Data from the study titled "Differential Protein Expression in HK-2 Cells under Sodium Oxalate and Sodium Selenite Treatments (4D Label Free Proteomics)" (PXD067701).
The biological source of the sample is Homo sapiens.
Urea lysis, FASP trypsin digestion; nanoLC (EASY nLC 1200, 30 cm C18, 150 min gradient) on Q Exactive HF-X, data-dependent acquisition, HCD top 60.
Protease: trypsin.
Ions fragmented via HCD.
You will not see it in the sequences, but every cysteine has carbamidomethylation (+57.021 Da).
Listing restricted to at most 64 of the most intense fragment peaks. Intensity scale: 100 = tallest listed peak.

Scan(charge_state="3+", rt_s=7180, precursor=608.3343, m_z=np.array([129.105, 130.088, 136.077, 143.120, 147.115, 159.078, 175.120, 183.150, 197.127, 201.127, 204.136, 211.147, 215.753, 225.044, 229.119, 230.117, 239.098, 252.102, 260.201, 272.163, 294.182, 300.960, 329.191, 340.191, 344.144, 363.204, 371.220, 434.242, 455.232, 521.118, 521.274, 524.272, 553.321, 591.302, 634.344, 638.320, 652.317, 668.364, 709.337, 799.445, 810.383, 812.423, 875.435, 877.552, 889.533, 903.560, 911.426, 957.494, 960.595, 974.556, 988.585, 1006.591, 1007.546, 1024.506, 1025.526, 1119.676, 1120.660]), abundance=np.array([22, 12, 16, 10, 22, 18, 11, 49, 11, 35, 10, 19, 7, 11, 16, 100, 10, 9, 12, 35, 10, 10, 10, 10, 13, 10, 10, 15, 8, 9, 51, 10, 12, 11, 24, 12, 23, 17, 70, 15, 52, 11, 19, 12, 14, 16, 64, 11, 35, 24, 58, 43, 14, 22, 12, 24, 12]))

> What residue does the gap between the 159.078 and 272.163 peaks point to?
The gap is 113.085, which matches leucine or isoleucine (L/I), residue mass 113.084.

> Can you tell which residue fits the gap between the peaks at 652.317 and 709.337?
A residue mass of 57.021, that of glycine (G), matches the observed gap of 57.020.

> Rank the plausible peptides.
TGIVDISILTTGMSATSR [0.99]

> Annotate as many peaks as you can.
mz,ion
159.078,b2
175.120,y1
272.163,b3
363.204,y3
434.242,y4
521.274,y5
652.317,y6
668.364,b7-H2O
709.337,y7
799.445,b8
810.383,y8
911.426,y9
1024.506,y10

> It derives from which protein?
DNA replication licensing factor MCM4 (MCM4, P33991), residues 778 to 795.

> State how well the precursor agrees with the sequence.
The theoretical value, m/z 608.3241, yields a relative error of +16.7 ppm.

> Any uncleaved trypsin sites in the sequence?
No.

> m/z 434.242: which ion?
Assignment for m/z 434.242: y4, i.e. the last 4 residues (ATSR), charge 1+.